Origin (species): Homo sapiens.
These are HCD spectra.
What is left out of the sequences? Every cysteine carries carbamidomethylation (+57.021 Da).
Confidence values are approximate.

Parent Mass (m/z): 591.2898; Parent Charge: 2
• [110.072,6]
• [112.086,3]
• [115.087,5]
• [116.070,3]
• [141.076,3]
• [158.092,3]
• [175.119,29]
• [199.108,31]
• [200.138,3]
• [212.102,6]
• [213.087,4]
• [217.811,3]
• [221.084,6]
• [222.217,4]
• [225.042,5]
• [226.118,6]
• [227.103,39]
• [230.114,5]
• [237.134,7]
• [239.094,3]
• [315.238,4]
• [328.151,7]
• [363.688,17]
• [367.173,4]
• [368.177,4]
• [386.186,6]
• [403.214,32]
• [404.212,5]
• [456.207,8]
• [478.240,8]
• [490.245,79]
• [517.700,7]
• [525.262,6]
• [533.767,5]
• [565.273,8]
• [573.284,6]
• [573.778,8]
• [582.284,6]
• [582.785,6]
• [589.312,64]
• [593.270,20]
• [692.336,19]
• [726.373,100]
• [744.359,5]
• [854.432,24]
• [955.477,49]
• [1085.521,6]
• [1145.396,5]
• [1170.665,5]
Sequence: PQ(deam)TQHVSPMR, almost certain, 99%
Molecular formula: C49H80N16O16S | Calculated monoisotopic mass: 1180.5659 Da | Precursor mass error: -0.7 ppm | Matched intensity: 84% | Cleavages seen: 7 of 9 | Protein's organism: Homo sapiens | Precursor neutral mass: 1180.565 Da | Residues the ladder does not order: P1-Q2, P8-M9
Peaks accounted for:
175.119	y1 +R
403.214	y3 +PM
490.245	y4 +S
589.312	y5 +V
726.373	y6 +H
363.688	y6^2+
854.432	y7 +Q
955.477	y8 +T
478.240	y8^2+
227.103	b2 +PQ(deam)
328.151	b3 +T
456.207	b4 +Q
593.270	b5 +H
692.336	b6 +V
158.092	y1-17
386.186	y3-17
199.108	a2
565.273	a5
582.284	prec-18^2+
582.785	prec-17^2+
212.102	internal-TQ-18
230.114	internal-TQ
237.134	internal-HV
367.173	internal-TQH
110.072	Imm-H
112.086	Imm-R-17